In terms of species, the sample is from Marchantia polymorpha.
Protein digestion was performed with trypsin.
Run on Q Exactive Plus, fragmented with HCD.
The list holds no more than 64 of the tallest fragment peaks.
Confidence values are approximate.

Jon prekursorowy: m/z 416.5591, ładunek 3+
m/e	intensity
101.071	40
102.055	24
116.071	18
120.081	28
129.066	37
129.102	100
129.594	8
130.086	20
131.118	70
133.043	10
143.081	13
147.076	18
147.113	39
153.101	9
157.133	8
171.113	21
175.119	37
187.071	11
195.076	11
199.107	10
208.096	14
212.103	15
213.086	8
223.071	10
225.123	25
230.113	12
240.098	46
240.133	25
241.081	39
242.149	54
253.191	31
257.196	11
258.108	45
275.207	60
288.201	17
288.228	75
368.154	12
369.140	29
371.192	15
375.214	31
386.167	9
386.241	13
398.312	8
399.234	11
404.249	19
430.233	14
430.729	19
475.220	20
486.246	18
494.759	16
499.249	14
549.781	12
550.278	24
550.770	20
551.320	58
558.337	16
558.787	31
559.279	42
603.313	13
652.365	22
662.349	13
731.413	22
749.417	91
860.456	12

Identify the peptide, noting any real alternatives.
LQEQPTFEKK
Estimated probability: 99%

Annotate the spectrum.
[(101.071, "Q immonium"), (102.055, "E immonium"), (120.081, "F immonium"), (129.102, "y1-H2O"), (129.594, "y2-NH3++"), (130.086, "y1-NH3"), (147.113, "y1"), (225.123, "b2-NH3"), (242.149, "b2"), (257.196, "y2-H2O"), (275.207, "y2"), (368.154, "int(QEQ-H2O)"), (371.192, "b3"), (375.214, "y6++"), (386.167, "int(QEQ)"), (386.241, "y3-H2O"), (404.249, "y3"), (430.233, "y7-H2O++"), (430.729, "y7-NH3++"), (475.220, "int(PTFE)"), (494.759, "y8-H2O++"), (499.249, "b4"), (551.320, "y4"), (558.787, "y9-H2O++"), (559.279, "y9-NH3++"), (603.313, "int(PTFEK)"), (652.365, "y5"), (731.413, "y6-H2O"), (749.417, "y6"), (860.456, "y7-NH3")]

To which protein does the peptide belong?
TCTP domain-containing protein (AXG93_1658s1020, A0A176WN70), residues 76 to 85.

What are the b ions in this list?
b2, b3 and b4.

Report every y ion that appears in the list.
y1, y2, y3, y4, y5 and y6.

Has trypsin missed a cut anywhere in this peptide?
Yes: after K9 (1 in all).